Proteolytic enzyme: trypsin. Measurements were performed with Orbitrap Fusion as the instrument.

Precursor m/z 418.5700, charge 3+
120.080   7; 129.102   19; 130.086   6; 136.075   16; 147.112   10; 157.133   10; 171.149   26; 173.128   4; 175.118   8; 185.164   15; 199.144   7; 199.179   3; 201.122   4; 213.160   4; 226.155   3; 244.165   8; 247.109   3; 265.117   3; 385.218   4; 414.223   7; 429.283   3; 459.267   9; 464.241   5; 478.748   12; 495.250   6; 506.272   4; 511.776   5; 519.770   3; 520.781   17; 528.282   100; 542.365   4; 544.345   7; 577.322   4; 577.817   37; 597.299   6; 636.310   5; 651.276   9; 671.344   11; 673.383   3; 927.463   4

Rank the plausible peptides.
VVVERPDLNGR (99%)

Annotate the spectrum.
a2: 171.149
y1: 175.118
b2: 199.144
internal-VER: 385.218
y7(2+): 414.223
y4: 459.267
y8(2+): 478.748
y9-17(2+): 519.770
y9(2+): 528.282
y10(2+): 577.817
y6: 671.344

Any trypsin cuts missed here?
None were missed.